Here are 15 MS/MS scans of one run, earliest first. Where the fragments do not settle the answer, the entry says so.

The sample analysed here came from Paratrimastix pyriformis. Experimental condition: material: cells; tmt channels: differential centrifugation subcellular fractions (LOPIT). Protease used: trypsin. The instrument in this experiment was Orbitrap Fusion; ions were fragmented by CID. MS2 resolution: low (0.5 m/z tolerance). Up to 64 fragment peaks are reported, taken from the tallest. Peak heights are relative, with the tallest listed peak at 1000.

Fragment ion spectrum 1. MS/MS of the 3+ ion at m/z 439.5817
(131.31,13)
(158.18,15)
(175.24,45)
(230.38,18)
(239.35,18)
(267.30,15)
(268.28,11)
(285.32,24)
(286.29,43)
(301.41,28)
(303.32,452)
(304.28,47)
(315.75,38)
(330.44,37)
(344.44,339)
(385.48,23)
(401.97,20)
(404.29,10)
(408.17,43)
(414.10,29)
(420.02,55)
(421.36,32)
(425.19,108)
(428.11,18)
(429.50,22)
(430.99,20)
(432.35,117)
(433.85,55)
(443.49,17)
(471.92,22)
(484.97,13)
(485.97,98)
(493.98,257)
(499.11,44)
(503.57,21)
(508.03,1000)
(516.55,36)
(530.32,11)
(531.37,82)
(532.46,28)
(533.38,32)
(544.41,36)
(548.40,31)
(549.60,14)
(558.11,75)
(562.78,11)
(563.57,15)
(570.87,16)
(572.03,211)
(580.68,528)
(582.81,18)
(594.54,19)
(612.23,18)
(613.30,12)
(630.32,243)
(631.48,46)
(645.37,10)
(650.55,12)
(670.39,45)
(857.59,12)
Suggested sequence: [+229.1629]-AMVRPTEQR
Probability: 99%
Other candidates: -
Formula: C52[13C]4H98N17[15N]O16S
Calculated monoisotopic mass: 1315.7233 Da
Mass error: -0.1 ppm
Explained intensity: 58%
Peak annotations: 175.24 y1; 303.32 y2; 533.38 y4; 630.32 y5; 315.75 y5++; 301.41 b1; 531.37 b3; 344.44 b4++; 508.03 b7++; 572.03 b8++; 285.32 y2-H2O; 286.29 y2-NH3; 432.35 y3 or b2; 532.46 b3 isotope; 631.48 y5 isotope

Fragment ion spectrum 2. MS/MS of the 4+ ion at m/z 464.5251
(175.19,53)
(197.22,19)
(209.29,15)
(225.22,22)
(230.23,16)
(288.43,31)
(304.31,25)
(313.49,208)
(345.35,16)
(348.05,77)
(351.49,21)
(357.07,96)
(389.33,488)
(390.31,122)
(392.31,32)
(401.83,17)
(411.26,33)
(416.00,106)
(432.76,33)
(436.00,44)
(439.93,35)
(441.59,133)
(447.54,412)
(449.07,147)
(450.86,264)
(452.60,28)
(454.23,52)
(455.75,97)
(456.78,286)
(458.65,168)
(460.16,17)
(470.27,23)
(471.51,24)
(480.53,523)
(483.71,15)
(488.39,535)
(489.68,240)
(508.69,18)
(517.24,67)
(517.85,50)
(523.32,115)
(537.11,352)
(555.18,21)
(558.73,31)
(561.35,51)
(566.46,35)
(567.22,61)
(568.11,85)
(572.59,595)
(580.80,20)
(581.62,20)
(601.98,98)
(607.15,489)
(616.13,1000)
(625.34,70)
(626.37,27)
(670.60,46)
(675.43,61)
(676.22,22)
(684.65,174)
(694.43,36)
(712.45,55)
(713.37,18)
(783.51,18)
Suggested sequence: [+229.1629]-K[+229.1629]NEEIASHVTIR
Probability: 99%
Other candidates: -
Formula: C75[13C]8H141N21[15N]2O24
Calculated monoisotopic mass: 1854.0729 Da
Mass error: -0.9 ppm
Explained intensity: 70%
Peak annotations: 175.19 y1; 288.43 y2; 389.33 y3; 488.39 y4; 625.34 y5; 313.49 y5++; 712.45 y6; 357.07 y6++; 783.51 y7; 392.31 y7++; 449.07 y8++; 416.00 b3++; 480.53 b4++; 537.11 b5++; 572.59 b6++; 616.13 b7++; 684.65 b8++; 456.78 b8+++; 489.68 b9+++; 607.15 b7-H2O++; 390.31 y3 isotope; 626.37 y5 isotope; 713.37 y6 isotope

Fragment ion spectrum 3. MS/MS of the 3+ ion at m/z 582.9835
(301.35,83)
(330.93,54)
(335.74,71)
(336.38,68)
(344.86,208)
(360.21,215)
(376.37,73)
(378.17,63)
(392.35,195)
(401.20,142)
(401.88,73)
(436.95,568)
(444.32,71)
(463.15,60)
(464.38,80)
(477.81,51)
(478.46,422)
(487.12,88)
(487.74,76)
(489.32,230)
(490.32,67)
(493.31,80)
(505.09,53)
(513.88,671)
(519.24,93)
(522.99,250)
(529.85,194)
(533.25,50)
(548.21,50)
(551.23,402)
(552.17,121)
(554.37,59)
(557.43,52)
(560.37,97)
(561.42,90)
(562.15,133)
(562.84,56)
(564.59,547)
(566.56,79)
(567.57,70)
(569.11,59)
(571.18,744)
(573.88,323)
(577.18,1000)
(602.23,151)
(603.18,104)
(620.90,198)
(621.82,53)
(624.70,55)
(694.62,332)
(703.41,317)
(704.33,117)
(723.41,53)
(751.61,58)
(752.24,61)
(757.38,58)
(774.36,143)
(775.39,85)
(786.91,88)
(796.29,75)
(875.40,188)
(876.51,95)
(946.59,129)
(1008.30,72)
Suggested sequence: [+229.1629]-YAHSLATATLEGGAR
Probability: 99%
Other candidates: -
Formula: C73[13C]4H124N21[15N]O24
Calculated monoisotopic mass: 1745.9263 Da
Mass error: +1.3 ppm
Explained intensity: 56%
Peak annotations: 360.21 y4; 489.32 y5; 602.23 y6; 703.41 y7; 774.36 y8; 875.40 y9; 946.59 y10; 464.38 b2; 301.35 b3++; 344.86 b4++; 401.20 b5++; 436.95 b6++; 487.12 b7++; 522.99 b8++; 694.62 b11++; 751.61 b13++; 786.91 b14++; 478.46 b7-H2O++; 513.88 b8-H2O++; 620.90 b10-H2O++; 577.18 prec-H2O+++; 490.32 y5 isotope; 704.33 y7 isotope; 775.39 y8 isotope; 876.51 y9 isotope

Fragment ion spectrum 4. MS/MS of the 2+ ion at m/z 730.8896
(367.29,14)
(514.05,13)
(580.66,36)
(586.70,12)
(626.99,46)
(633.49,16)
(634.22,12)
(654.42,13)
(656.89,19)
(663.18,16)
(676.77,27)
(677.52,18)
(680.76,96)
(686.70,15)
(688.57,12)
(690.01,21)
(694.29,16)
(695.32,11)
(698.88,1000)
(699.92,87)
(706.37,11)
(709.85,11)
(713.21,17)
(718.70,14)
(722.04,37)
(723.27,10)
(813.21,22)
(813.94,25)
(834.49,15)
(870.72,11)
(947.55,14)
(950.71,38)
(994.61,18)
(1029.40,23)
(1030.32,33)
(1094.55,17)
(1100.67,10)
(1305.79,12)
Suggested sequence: [+229.1629]-HFLGMM[+15.9949]QVPR
Probability: 50%
Other candidates: [+229.1629]-HFLGM[+15.9949]MQVPR [40%]
Peak annotations (top candidate): 722.04 prec-H2O++

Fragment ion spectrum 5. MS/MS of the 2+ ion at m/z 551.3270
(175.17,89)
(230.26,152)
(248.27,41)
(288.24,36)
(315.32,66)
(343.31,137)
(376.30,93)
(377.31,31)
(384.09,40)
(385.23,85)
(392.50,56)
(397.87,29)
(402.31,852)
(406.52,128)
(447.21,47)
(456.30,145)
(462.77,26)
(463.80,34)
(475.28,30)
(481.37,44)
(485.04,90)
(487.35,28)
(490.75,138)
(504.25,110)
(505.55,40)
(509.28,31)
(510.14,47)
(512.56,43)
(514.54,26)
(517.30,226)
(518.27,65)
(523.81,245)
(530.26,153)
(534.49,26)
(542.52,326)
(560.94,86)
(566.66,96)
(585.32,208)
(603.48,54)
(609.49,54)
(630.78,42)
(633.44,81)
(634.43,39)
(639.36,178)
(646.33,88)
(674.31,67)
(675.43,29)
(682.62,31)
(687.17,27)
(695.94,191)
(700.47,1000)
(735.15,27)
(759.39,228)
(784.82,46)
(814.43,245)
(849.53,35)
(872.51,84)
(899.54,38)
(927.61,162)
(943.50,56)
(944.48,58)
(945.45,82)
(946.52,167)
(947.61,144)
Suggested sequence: [+229.1629]-LLEDNLR
Probability: 99%
Other candidates: -
Formula: C45[13C]4H85N12[15N]O15
Calculated monoisotopic mass: 1100.6393 Da
Mass error: +0.2 ppm
Explained intensity: 54%
Peak annotations: 175.17 y1; 288.24 y2; 402.31 y3; 517.30 y4; 646.33 y5; 759.39 y6; 343.31 b1; 456.30 b2; 585.32 b3; 700.47 b4; 814.43 b5; 927.61 b6; 385.23 y3-NH3; 315.32 a1; 899.54 a6; 542.52 prec-H2O++; 518.27 y4 isotope

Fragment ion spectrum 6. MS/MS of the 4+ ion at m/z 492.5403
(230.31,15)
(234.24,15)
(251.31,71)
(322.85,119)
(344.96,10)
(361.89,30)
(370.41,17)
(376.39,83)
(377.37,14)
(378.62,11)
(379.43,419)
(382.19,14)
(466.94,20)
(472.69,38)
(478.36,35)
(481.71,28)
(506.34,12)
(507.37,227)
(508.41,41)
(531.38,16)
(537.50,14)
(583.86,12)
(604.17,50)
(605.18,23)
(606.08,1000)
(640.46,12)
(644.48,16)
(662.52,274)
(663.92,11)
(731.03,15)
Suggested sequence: [+229.1629]-K[+229.1629]TPFYDLHMK[+229.1629]
Probability: 99%
Other candidates: -
Formula: C84[13C]12H150N17[15N]3O21S
Calculated monoisotopic mass: 1966.1319 Da
Mass error: +0.1 ppm
Explained intensity: 83%
Peak annotations: 376.39 y1; 507.37 y2; 322.85 y3++; 379.43 y4++; 466.94 b4++; 606.08 b6++; 662.52 b7++; 377.37 y1 isotope; 508.41 y2 isotope

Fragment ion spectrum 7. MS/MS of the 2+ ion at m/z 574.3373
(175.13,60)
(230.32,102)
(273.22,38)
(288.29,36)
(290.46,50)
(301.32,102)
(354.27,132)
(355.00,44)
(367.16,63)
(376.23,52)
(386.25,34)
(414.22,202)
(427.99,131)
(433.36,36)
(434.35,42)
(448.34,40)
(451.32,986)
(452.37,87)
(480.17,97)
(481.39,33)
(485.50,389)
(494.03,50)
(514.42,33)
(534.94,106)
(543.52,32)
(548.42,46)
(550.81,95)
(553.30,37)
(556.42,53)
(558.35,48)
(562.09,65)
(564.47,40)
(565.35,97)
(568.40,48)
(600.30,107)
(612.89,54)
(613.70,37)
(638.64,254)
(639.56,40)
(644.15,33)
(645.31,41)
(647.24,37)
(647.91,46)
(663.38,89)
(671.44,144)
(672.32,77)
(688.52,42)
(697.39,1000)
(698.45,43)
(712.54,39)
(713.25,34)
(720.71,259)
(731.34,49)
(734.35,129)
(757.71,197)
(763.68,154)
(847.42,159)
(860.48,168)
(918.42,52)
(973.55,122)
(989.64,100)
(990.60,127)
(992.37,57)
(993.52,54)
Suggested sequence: [+229.1629]-ALAPDYLR
Probability: 99%
Other candidates: -
Formula: C50[13C]4H87N12[15N]O14
Calculated monoisotopic mass: 1146.6600 Da
Mass error: +0.0 ppm
Explained intensity: 53%
Peak annotations: 175.13 y1; 288.29 y2; 451.32 y3; 663.38 y5; 734.35 y6; 847.42 y7; 301.32 b1; 414.22 b2; 485.50 b3; 697.39 b5; 860.48 b6; 973.55 b7; 645.31 y5-H2O; 564.47 b4-H2O; 273.22 a1; 386.25 a2; 565.35 prec-H2O++; 452.37 y3 isotope; 698.45 b5 isotope

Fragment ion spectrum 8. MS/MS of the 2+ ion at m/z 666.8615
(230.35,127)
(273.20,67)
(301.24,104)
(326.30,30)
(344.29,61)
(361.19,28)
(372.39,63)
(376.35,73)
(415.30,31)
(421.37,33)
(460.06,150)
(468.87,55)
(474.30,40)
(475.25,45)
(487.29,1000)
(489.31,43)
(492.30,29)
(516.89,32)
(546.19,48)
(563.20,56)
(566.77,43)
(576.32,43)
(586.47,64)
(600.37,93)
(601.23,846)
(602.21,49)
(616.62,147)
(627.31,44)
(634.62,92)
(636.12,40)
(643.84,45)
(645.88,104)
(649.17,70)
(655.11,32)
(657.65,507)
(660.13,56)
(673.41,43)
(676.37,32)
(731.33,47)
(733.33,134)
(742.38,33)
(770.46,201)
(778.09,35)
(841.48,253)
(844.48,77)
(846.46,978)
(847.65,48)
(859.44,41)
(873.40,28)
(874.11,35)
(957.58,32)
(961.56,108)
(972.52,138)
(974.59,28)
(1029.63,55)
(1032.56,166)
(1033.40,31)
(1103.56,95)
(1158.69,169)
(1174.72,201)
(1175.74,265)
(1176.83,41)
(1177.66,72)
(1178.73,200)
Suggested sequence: [+229.1629]-AADIGIAMGER
Probability: 99%
Other candidates: -
Formula: C53[13C]4H98N15[15N]O18S
Calculated monoisotopic mass: 1331.7070 Da
Mass error: +1.1 ppm
Explained intensity: 56%
Peak annotations: 361.19 y3; 492.30 y4; 563.20 y5; 676.37 y6; 733.33 y7; 846.46 y8; 961.56 y9; 1032.56 y10; 516.89 y10++; 301.24 b1; 372.39 b2; 487.29 b3; 600.37 b4; 770.46 b6; 841.48 b7; 972.52 b8; 1029.63 b9; 1158.69 b10; 474.30 y4-H2O; 475.25 y4-NH3; 546.19 y5-NH3; 273.20 a1; 344.29 a2; 657.65 prec-H2O++; 847.65 y8 isotope; 1033.40 y10 isotope

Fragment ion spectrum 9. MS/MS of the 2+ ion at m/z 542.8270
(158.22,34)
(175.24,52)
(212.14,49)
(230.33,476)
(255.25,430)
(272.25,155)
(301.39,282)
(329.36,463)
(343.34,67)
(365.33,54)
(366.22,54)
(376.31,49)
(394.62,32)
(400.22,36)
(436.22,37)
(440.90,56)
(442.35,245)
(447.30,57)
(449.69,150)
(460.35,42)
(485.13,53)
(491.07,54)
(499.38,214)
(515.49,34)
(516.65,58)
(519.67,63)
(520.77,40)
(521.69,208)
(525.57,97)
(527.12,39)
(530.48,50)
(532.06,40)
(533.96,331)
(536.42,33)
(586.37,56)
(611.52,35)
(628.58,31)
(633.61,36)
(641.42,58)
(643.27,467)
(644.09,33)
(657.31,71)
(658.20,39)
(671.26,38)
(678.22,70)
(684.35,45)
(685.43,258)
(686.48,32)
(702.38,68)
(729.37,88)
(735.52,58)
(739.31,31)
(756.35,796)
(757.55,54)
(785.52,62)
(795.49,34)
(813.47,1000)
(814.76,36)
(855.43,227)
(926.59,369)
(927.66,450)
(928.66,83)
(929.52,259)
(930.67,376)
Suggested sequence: [+229.1629]-VLGWQPR
Probability: 99%
Other candidates: -
Formula: C48[13C]4H82N13[15N]O11
Calculated monoisotopic mass: 1083.6392 Da
Mass error: +0.2 ppm
Explained intensity: 48%
Peak annotations: 175.24 y1; 272.25 y2; 400.22 y3; 586.37 y4; 643.27 y5; 756.35 y6; 329.36 b1; 442.35 b2; 499.38 b3; 685.43 b4; 813.47 b5; 795.49 b5-H2O; 301.39 a1; 785.52 a5; 533.96 prec-H2O++; 644.09 y5 isotope; 686.48 b4 isotope

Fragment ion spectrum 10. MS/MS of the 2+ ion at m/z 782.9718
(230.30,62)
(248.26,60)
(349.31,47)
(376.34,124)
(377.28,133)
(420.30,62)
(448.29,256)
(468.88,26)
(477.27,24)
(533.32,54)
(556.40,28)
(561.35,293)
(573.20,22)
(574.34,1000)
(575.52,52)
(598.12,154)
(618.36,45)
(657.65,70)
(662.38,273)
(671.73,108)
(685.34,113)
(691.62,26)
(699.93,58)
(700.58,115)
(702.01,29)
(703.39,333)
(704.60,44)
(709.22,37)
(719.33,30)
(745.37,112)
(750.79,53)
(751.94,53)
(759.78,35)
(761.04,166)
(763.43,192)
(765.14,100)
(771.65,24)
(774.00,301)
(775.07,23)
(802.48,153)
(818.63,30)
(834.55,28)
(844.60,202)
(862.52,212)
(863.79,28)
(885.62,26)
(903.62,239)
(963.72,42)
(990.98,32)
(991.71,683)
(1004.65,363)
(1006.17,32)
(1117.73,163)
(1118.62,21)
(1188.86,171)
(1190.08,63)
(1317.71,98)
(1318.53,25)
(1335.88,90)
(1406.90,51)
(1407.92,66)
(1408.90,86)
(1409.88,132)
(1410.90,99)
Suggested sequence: [+229.1629]-FALTTVEPTK[+229.1629]
Probability: 99%
Other candidates: -
Formula: C67[13C]8H123N13[15N]2O20
Calculated monoisotopic mass: 1563.9278 Da
Mass error: +0.8 ppm
Explained intensity: 72%
Peak annotations: 376.34 y1; 477.27 y2; 574.34 y3; 703.39 y4; 802.48 y5; 903.62 y6; 1004.65 y7; 1117.73 y8; 1188.86 y9; 377.28 b1; 448.29 b2; 561.35 b3; 662.38 b4; 763.43 b5; 862.52 b6; 991.71 b7; 556.40 y3-H2O; 685.34 y4-H2O; 885.62 y6-H2O; 745.37 b5-H2O; 844.60 b6-H2O; 349.31 a1; 420.30 a2; 533.32 a3; 834.55 a6; 774.00 prec-H2O++; 575.52 y3 isotope; 1118.62 y8 isotope

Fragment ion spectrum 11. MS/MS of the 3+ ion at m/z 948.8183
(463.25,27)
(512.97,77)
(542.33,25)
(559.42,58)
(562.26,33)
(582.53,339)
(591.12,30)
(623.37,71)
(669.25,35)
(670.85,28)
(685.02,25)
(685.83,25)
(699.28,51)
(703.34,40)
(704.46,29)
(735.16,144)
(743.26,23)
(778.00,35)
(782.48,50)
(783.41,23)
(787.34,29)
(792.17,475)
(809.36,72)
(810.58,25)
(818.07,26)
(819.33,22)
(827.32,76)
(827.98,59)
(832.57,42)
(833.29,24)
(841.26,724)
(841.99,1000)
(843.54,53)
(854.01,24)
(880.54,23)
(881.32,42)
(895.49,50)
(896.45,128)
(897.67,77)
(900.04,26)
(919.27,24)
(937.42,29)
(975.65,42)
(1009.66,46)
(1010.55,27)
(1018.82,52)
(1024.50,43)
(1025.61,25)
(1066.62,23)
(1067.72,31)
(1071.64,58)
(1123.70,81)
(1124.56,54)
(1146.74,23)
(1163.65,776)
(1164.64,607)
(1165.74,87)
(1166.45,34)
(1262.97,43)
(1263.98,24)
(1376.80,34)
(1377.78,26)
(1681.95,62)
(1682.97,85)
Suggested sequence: [+229.1629]-NGMHIIEVGC[+57.0215]GANVPGLSWC[+57.0215]SK[+229.1629]
Probability: 99%
Other candidates: -
Formula: C117[13C]8H200N32[15N]2O35S3
Calculated monoisotopic mass: 2843.4287 Da
Mass error: +1.6 ppm
Explained intensity: 60%
Peak annotations: 463.25 y2; 623.37 y3; 809.36 y4; 896.45 y5; 1066.62 y7; 1163.65 y8; 582.53 y8++; 1376.80 y10; 782.48 b5; 895.49 b6; 1024.50 b7; 1123.70 b8; 670.85 b10++; 699.28 b11++; 735.16 b12++; 792.17 b13++; 1681.95 b14; 841.26 b14++; 783.41 b5 isotope; 1025.61 b7 isotope; 1124.56 b8 isotope; 1164.64 y8 isotope; 1377.78 y10 isotope

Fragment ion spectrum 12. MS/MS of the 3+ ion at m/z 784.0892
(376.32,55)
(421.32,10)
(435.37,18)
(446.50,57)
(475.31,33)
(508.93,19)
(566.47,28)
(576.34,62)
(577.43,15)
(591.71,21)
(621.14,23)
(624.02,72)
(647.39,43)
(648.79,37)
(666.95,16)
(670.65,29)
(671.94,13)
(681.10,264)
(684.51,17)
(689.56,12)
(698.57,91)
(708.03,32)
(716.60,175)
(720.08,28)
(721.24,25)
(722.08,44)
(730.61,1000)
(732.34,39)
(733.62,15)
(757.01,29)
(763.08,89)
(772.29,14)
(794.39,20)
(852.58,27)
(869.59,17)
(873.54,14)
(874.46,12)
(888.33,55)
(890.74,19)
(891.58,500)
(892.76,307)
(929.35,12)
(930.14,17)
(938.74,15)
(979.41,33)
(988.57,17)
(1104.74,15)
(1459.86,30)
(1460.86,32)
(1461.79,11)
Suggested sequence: [+229.1629]-ELM[+15.9949]IHFDDNVPFATVK[+229.1629]
Probability: 99%
Other candidates: -
Formula: C102[13C]8H170N22[15N]2O30S
Calculated monoisotopic mass: 2349.2444 Da
Mass error: +0.6 ppm
Explained intensity: 72%
Peak annotations: 376.32 y1; 475.31 y2; 576.34 y3; 647.39 y4; 794.39 y5; 891.58 y6; 446.50 y6++; 732.34 b4; 566.47 b7++; 624.02 b8++; 681.10 b9++; 1459.86 b10; 730.61 b10++; 852.58 b12++; 577.43 y3 isotope; 892.76 y6 isotope; 1460.86 b10 isotope

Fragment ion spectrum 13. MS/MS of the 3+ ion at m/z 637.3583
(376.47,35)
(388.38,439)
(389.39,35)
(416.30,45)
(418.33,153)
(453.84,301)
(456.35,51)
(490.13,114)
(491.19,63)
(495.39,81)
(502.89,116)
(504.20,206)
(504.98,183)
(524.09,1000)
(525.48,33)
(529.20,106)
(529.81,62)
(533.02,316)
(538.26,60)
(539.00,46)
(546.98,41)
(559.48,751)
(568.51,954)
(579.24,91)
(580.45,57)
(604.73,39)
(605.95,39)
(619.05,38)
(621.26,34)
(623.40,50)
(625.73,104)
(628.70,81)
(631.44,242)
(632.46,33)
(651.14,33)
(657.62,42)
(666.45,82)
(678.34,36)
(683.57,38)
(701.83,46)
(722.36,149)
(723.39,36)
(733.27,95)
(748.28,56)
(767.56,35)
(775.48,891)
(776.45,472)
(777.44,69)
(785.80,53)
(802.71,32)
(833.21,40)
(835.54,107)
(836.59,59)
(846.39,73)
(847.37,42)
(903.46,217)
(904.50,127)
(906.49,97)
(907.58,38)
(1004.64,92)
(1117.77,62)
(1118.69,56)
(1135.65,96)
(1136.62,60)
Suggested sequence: [+229.1629]-SLEYLATGAPVYGLAR
Probability: 99%
Other candidates: -
Formula: C85[13C]4H141N20[15N]O25
Calculated monoisotopic mass: 1909.0512 Da
Mass error: +1.0 ppm
Explained intensity: 72%
Peak annotations: 416.30 y4; 579.24 y5; 678.34 y6; 775.48 y7; 388.38 y7++; 846.39 y8; 903.46 y9; 1004.64 y10; 502.89 y10++; 538.26 y11++; 722.36 b4; 835.54 b5; 418.33 b5++; 906.49 b6; 453.84 b6++; 533.02 b8++; 1135.65 b9; 568.51 b9++; 666.45 b11++; 833.21 b14++; 524.09 b8-H2O++; 559.48 b3 or b9-H2O++; 631.44 prec-H2O+++; 723.39 b4 isotope; 836.59 b5 isotope; 847.37 y8 isotope; 904.50 y9 isotope; 907.58 b6 isotope; 1136.62 b9 isotope

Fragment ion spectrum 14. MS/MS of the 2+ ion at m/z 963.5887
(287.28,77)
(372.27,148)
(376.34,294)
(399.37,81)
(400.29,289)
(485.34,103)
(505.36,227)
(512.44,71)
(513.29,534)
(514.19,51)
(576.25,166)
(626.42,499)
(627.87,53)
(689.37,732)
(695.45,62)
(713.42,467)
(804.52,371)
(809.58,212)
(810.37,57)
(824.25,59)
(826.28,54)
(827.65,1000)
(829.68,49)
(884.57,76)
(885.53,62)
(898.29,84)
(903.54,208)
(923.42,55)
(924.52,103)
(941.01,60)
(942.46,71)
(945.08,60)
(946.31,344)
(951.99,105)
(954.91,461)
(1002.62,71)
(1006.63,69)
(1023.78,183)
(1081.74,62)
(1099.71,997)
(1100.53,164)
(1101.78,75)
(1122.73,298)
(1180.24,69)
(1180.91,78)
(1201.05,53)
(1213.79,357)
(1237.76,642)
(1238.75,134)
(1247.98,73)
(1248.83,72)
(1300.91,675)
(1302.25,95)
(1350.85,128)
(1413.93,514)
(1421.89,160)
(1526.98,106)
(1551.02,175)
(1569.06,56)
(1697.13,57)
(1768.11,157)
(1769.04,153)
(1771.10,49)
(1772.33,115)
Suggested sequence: [+229.1629]-GLILSNPVVDLAEK[+229.1629]
Probability: 99%
Other candidates: -
Formula: C82[13C]8H154N18[15N]2O25
Calculated monoisotopic mass: 1925.1603 Da
Mass error: +1.3 ppm
Explained intensity: 81%
Peak annotations: 376.34 y1; 505.36 y2; 576.25 y3; 689.37 y4; 804.52 y5; 903.54 y6; 1002.62 y7; 1099.71 y8; 1213.79 y9; 1300.91 y10; 1413.93 y11; 1526.98 y12; 287.28 b1; 400.29 b2; 513.29 b3; 626.42 b4; 713.42 b5; 827.65 b6; 924.52 b7; 1023.78 b8; 1122.73 b9; 1237.76 b10; 1350.85 b11; 1421.89 b12; 1551.02 b13; 1081.74 y8-H2O; 695.45 b5-H2O; 809.58 b6-H2O; 1006.63 b8-NH3; 372.27 a2; 485.34 a3; 954.91 prec-H2O++; 514.19 b3 isotope; 1100.53 y8 isotope; 1238.75 b10 isotope

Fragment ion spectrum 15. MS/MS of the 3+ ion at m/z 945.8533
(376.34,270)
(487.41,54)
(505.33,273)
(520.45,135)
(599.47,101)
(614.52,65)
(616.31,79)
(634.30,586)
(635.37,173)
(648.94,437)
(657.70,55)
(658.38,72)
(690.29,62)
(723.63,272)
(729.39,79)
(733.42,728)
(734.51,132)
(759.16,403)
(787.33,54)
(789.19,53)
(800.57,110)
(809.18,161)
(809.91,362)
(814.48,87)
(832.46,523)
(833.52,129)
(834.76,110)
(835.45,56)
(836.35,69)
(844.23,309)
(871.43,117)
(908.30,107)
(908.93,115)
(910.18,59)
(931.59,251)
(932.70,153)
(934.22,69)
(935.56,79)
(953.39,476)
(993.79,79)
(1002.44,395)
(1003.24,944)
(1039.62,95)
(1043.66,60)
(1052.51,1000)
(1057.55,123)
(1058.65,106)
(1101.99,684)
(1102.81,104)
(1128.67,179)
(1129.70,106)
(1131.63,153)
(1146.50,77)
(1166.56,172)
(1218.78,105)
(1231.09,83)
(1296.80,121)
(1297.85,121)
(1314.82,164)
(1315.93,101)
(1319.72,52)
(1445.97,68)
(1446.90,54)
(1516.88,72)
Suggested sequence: [+229.1629]-TALVDAASVASVMATSEAVVVEEK[+229.1629]
Probability: 99%
Other candidates: -
Formula: C117[13C]8H213N27[15N]2O42S
Calculated monoisotopic mass: 2834.5353 Da
Mass error: +1.0 ppm
Explained intensity: 79%
Peak annotations: 376.34 y1; 505.33 y2; 634.30 y3; 733.42 y4; 832.46 y5; 931.59 y6; 1131.63 y8; 1218.78 y9; 1319.72 y10; 614.52 b4; 729.39 b5; 871.43 b7; 1057.55 b9; 1128.67 b10; 1314.82 b12; 1445.97 b13; 723.63 b13++; 1516.88 b14; 759.16 b14++; 809.91 b15++; 953.39 b18++; 1052.51 b20++; 1101.99 b21++; 1166.56 b22++; 1231.09 b23++; 616.31 y3-H2O; 814.48 y5-H2O; 1039.62 b9-H2O; 1296.80 b12-H2O; 648.94 b12-H2O++; 844.23 b16-H2O++; 800.57 b6 or b15-H2O++; 908.93 b17-H2O++ or b17-NH3++; 1002.44 b19++ or y7; 635.37 y3 isotope; 734.51 y4 isotope; 833.52 y5 isotope; 932.70 y6 isotope; 1129.70 b10 isotope; 1297.85 b12-H2O isotope; 1315.93 b12 isotope; 1446.90 b13 isotope